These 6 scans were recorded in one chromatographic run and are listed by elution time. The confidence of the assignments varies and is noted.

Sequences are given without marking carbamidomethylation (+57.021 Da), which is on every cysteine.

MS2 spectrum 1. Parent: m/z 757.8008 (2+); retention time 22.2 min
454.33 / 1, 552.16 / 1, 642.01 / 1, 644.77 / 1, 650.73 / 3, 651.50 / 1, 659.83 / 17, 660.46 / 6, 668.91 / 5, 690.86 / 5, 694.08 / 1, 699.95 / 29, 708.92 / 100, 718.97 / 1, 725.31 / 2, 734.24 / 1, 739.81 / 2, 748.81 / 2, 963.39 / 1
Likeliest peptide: RLS[+79.9663]DSSTKDS[+79.9663]MK
Conf.: toss-up
Other candidates: RLS[+79.9663]DS[+79.9663]STKDSMK (long shot)
Precursor neutral mass: 1513.587 Da
Ions assigned (top candidate): [(454.33, "b4-H3PO4"), (708.92, "p-H3PO4++"), (748.81, "p-H2O++")]

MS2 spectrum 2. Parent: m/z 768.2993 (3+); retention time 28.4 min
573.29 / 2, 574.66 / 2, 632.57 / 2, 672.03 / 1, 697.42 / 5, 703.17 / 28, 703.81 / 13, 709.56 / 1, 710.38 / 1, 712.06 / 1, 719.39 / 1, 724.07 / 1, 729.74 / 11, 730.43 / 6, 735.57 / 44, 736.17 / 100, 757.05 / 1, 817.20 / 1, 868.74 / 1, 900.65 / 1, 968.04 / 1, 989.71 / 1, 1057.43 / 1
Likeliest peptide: ARIYS[+79.9663]SDS[+79.9663]DEGSEEDKAQR
Conf.: long shot
Other candidates: ARIYS[+79.9663]S[+79.9663]DSDEGSEEDKAQR (long shot); ARIYSS[+79.9663]DS[+79.9663]DEGSEEDKAQR (long shot)
Precursor neutral mass: 2301.876 Da
Ions assigned (top candidate): [(735.57, "p-H3PO4+++"), (1057.43, "b9-H3PO4")]

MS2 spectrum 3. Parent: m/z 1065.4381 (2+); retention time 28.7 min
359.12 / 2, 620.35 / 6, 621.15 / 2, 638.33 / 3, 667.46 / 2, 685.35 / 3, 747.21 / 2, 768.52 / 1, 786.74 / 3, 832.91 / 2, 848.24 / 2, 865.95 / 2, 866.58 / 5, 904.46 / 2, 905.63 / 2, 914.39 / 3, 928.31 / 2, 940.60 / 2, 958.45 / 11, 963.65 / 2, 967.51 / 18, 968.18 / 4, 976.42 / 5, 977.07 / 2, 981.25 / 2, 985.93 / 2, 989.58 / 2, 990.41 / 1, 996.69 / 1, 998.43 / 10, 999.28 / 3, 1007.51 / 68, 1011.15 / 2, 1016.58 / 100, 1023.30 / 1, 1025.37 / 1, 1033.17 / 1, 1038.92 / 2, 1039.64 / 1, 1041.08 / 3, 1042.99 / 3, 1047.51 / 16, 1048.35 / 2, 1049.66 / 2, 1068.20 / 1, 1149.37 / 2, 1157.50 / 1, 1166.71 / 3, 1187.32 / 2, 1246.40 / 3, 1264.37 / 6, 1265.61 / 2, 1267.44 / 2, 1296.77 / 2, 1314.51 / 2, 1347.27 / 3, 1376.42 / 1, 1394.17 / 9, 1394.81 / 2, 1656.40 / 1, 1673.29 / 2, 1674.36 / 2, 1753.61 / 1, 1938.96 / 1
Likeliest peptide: HSLSGSS[+79.9663]PGMKDT[+79.9663]PQTPSR
Conf.: long shot
Other candidates: HSLS[+79.9663]GSSPGMKDT[+79.9663]PQTPSR (long shot); HSLSGSS[+79.9663]PGMKDTPQT[+79.9663]PSR (long shot); HSLS[+79.9663]GSSPGMKDTPQT[+79.9663]PSR (long shot)
Precursor neutral mass: 2128.862 Da
Ions assigned (top candidate): [(359.12, "y3"), (638.33, "b7-H3PO4"), (685.35, "y6"), (786.74, "b15-H3PO4++"), (1016.58, "p-H3PO4++"), (1246.40, "b12-H2O"), (1264.37, "b12"), (1347.27, "b13-H3PO4"), (1394.17, "y12")]

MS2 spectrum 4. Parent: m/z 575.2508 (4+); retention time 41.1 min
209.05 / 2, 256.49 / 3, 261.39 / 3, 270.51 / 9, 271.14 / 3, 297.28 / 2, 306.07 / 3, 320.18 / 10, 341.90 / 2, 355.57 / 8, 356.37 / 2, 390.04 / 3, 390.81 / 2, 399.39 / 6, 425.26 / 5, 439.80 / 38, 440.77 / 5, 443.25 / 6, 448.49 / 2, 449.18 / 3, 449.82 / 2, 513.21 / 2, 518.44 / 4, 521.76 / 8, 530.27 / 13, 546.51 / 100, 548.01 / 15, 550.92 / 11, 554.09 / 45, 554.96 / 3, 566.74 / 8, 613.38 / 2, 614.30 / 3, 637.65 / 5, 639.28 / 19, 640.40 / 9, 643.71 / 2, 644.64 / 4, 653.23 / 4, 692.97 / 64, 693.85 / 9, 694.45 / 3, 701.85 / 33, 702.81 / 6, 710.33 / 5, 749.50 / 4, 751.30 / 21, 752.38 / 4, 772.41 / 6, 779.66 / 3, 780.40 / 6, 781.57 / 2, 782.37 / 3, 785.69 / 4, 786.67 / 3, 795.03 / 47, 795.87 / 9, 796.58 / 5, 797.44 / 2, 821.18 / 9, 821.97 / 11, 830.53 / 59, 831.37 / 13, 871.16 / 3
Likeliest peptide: HAFSPVASVES[+79.9663]ASGETLHS[+79.9663]PK
Conf.: toss-up
Other candidates: HAFSPVASVESAS[+79.9663]GETLHS[+79.9663]PK (long shot); HAFSPVASVESASGET[+79.9663]LHS[+79.9663]PK (long shot); HAFSPVASVES[+79.9663]AS[+79.9663]GETLHSPK (long shot)
Precursor neutral mass: 2296.974 Da
Ions assigned (top candidate): [(209.05, "b2"), (270.51, "b5++"), (320.18, "b6++"), (443.25, "b4"), (513.21, "b10++"), (530.27, "y4-H2O or y14+++"), (548.01, "y4 or b11-H3PO4++"), (550.92, "p-H3PO4++++"), (554.09, "y10++ or y15+++"), (639.28, "b6"), (640.40, "b6 M+1"), (692.97, "y12-H2O++"), (701.85, "y12++"), (710.33, "b7"), (751.30, "y13++"), (795.03, "y14++"), (830.53, "y15++")]

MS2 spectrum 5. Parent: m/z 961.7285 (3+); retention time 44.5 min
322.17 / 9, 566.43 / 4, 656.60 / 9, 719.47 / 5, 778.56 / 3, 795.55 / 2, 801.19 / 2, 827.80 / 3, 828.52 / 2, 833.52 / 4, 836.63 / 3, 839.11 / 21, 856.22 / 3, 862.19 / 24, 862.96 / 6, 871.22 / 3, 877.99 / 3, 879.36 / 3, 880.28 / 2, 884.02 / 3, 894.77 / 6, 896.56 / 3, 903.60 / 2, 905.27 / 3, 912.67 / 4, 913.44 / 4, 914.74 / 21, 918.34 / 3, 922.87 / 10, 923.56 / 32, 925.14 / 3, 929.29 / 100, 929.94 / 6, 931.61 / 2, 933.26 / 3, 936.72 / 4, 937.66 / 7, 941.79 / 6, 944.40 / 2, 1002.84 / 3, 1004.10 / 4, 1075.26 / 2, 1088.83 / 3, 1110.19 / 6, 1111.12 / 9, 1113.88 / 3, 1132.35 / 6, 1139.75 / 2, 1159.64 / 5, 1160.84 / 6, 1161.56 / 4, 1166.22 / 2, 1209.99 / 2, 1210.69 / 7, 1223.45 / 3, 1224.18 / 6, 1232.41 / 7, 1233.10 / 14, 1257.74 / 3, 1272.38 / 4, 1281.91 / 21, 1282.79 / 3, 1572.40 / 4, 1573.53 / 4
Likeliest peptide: [-17.0265]-QAS[+79.9663]DEDFRTSQEDLRYPTDEDFR
Conf.: very likely
Mods: cyclisation to pyroglutamate on the N-terminus and phosphorylation on S3
Elemental formula: C118H172N33O50P
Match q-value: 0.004
Precursor neutral mass: 2882.164 Da
Residues whose order the peaks leave open: Q1-D4, E5-F7, T9-D13, L14-Y16, P17-D19, F22-R23
Ions assigned: [(322.17, "y2"), (566.43, "y4"), (656.60, "y10++"), (839.11, "b7-NH3"), (856.22, "b7"), (862.19, "y7-NH3"), (879.36, "y7"), (929.29, "p-H3PO4+++"), (936.72, "y15++"), (1159.64, "b19++"), (1209.99, "y19++"), (1224.18, "b20++"), (1232.41, "b21-H3PO4++"), (1281.91, "b21++"), (1572.40, "b13"), (1573.53, "b13 M+1")]

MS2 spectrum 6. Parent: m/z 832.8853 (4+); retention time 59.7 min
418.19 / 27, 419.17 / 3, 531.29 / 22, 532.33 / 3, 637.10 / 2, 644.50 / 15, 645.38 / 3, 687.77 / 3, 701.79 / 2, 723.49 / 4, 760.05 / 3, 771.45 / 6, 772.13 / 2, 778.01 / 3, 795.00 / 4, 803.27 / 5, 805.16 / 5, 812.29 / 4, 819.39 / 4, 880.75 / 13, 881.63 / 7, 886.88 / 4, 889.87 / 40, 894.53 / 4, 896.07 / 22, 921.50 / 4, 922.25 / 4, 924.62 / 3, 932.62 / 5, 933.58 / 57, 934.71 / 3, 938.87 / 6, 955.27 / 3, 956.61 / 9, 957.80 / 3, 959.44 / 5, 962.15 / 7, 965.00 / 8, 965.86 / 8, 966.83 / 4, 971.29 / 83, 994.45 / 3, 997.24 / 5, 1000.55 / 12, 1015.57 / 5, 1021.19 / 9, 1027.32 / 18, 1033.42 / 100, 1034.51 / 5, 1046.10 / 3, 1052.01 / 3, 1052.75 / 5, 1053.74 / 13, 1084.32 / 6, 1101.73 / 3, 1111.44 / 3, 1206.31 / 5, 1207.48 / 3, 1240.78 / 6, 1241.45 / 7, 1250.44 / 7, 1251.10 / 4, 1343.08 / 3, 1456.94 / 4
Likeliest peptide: RNSGSS[+79.9663]LVSSSSASSNLSHLEEDSWILWGR
Conf.: long shot
Other candidates: RNSGS[+79.9663]SLVSSSSASSNLSHLEEDSWILWGR (long shot); RNS[+79.9663]GSSLVSSSSASSNLSHLEEDSWILWGR (long shot); RNSGSSLVSSSS[+79.9663]ASSNLSHLEEDSWILWGR (long shot)
Precursor neutral mass: 3327.512 Da
Ions assigned (top candidate): [(418.19, "y3"), (419.17, "y3 M+1"), (531.29, "y4"), (532.33, "y4 M+1"), (644.50, "y5"), (795.00, "b16++"), (889.87, "b25-H2O+++"), (896.07, "b25+++"), (933.58, "b26+++"), (1000.55, "b28-H3PO4+++"), (1027.32, "b28-H2O+++ or a10"), (1033.42, "b28+++"), (1343.08, "b25++")]

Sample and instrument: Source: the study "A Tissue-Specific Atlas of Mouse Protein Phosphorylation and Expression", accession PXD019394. Sample organism: Mus musculus. Part of a tissue atlas of mouse protein expression and phosphorylation across nine tissues. These runs hold brain protein expression profiled by GeLC-MS, with 12 gel slices, and testis phosphoproteome profiled by SCX fractionation and IMAC enrichment, with 12 fractions each injected twice. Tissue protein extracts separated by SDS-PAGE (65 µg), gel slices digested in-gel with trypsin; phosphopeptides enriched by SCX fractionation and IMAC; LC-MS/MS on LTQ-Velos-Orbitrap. Conditions of this sample: run type: fraction series; material: testis; extract: phosphopeptides, SCX-IMAC enrichment; fraction: 11. Proteins were subjected to digestion with trypsin. Peptides were fragmented with CID. MS2 resolution: low (0.5 m/z tolerance).